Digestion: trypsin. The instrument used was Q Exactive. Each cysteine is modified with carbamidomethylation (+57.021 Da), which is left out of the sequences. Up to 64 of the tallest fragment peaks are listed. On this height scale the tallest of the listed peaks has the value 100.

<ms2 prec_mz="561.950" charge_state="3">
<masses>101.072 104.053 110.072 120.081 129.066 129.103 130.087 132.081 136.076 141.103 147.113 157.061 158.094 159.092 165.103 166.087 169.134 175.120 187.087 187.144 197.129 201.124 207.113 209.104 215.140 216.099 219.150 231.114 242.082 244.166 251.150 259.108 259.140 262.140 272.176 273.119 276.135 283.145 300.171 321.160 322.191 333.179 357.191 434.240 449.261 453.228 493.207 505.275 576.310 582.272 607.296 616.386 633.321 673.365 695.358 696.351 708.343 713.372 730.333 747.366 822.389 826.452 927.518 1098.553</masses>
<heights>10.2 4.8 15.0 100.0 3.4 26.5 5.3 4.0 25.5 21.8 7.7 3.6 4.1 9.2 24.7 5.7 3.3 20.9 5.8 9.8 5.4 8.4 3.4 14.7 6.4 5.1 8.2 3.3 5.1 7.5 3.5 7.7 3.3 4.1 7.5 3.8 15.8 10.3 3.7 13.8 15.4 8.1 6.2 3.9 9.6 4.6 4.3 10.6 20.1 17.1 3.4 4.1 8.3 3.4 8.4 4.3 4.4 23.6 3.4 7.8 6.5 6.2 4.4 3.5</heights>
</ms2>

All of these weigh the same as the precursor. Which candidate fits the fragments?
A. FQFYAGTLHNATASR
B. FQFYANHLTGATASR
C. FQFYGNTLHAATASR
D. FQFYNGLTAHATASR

C fits best.

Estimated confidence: 90%
Assignments: 120.08 imm. F; 136.08 imm. Y; 713.37 y7; 175.12 y1; 576.31 y6; 276.14 b2; 322.19 int LHA; 110.07 imm. H; 209.10 int HA; 505.28 y5; 101.07 imm. Q; 187.14 int TL-CO; 695.36 y7-H2O; 259.11 b2-NH3; 215.14 int TL; 357.19 y7(2+); 826.45 y8; 197.13 int TL-H2O; 216.10 int NT; 927.52 y9; 696.35 y7-NH3; 158.09 y1-NH3; 434.24 y4; 273.12 int GNT; 251.15 int LH; 1098.55 y11